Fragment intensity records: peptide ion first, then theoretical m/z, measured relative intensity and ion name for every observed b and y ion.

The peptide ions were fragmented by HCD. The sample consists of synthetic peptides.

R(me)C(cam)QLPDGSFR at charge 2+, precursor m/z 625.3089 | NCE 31
175.119 18 y1
322.187 1 y2
331.155 1 b2
459.213 5 b3
464.719 1 b8^2
466.241 100 y4
540.251 4 y9^2
572.297 17 b4
678.321 12 y6
784.377 85 b6
791.405 6 y7
841.398 4 b7
919.463 5 y8
928.431 12 b8
1075.499 9 b9
1079.494 10 y9

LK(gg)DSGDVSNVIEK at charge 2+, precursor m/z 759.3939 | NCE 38
147.113 85 y1
276.155 72 y2
356.229 21 b2
389.239 85 y3
471.256 27 b3
488.308 36 y4
602.351 25 y5
689.383 48 y6
730.337 30 b6
788.451 29 y7
829.405 19 b7
903.478 16 y8
960.500 33 y9
1030.480 26 b9
1047.532 52 y10
1162.559 100 y11

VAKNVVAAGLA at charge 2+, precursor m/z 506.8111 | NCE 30
171.113 26 b2
203.139 21 y2
260.160 8 y3
299.208 2 b3
306.197 3 b6^2
331.198 5 y4
341.716 11 b7^2
377.235 10 b8^2
402.235 7 y5
405.745 12 b9^2
413.251 5 b4
462.287 2 b10^2
501.303 2 y6
512.319 17 b5
611.388 16 b6
682.425 18 b7
753.462 14 b8
810.483 100 b9
842.509 7 y9
923.567 3 b10

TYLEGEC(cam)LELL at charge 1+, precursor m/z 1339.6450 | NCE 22
507.245 2 b4
647.343 12 y5
693.309 10 b6
833.407 7 y7
853.340 22 b7
962.450 15 y8
966.424 41 b8
1075.534 14 y9
1095.466 100 b9
1208.550 97 b10

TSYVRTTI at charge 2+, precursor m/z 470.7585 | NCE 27
132.102 6 y1
189.087 30 b2
233.150 3 y2
352.150 2 b3
376.719 7 y6^2
405.211 1 b7^2
420.235 2 y7^2
490.298 20 y4
589.367 45 y5
607.320 3 b5
708.367 4 b6
752.430 100 y6
809.415 6 b7
839.462 29 y7

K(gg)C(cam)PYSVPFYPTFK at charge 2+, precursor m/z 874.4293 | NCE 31
147.113 3 y1
294.181 7 y2
395.229 3 y3
403.176 39 b2
492.282 56 y4
655.345 14 y5
663.292 4 b4
673.345 4 y11^2
750.324 3 b5
753.360 9 y12^2
802.413 3 y6
849.392 12 b6
899.466 100 y7
998.535 11 y8
1085.567 17 y9
1093.514 2 b8
1248.630 6 y10
1256.577 4 b9
1345.683 87 y11
1505.713 4 y12

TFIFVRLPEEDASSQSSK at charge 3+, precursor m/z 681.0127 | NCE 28
147.113 2 y1
234.145 3 y2
249.123 48 b2
321.177 4 y3
362.207 7 b3
449.235 1 y4
509.276 1 b4
536.267 3 y5
582.754 4 y11^2
623.299 7 y6
694.337 6 y7
717.347 9 y13^2
764.445 2 b6
766.881 22 y14^2
809.364 5 y8
840.415 83 y15^2
877.529 2 b7
896.957 100 y16^2
938.406 4 y9
970.492 3 y17^2
1164.501 3 y11